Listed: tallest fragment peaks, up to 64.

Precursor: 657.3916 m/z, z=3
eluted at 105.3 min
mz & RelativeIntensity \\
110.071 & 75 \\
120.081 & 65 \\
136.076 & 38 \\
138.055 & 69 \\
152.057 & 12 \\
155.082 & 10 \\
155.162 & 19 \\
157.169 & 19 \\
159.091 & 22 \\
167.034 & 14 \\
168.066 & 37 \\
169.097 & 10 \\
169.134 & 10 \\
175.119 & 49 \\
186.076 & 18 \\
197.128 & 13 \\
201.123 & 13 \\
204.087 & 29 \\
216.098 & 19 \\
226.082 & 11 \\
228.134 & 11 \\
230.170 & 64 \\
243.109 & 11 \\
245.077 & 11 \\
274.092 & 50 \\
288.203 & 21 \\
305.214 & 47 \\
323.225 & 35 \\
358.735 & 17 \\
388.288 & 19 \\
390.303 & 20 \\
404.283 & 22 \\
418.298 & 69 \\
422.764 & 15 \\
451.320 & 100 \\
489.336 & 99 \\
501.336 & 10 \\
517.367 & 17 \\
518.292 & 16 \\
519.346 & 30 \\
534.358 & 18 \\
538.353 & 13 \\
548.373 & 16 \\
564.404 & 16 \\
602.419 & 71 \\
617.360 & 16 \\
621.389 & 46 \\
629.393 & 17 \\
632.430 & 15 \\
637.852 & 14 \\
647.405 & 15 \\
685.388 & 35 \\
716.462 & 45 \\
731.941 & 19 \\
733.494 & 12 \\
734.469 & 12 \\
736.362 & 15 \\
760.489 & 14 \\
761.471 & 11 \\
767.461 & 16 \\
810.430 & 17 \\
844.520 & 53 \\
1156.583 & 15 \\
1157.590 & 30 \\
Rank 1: [+304.2071]-LALNQISQISM[+15.9949]K[+304.2071] - high
Modified residues: a TMTpro tag on the N-terminus, oxidation on M11 and a TMTpro tag on K12 | Error: +0.1 ppm | Explained intensity: 35% | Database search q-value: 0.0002 | Protein: Ribosome-recycling factor, mitochondrial (MRRF, Q96E11) | Taxon: Homo sapiens | Neutral mass: 1969.153 Da | Order not shown by the fragments: I6-I9, S10-M11
Peak identities: y1+ 451.320, y3+ 685.388, y11+++ 518.292, b1+ 418.298, b2+ 489.336, b3+ 602.419, b4+ 716.462, b5+ 844.520, y2-CH4SO+ 534.358, y3-CH4SO+ 621.389, y4-CH4SO+ 734.469, a1+ 390.303, intact tag 305.214

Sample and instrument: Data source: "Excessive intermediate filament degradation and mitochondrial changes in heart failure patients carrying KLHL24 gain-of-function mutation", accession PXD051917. Sample species: Homo sapiens. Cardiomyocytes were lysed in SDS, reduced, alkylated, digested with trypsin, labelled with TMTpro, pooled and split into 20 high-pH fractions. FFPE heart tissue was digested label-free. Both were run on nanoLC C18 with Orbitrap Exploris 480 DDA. Proteolysis: trypsin. The instrument in this experiment was Orbitrap Exploris 480; ions were fragmented by HCD.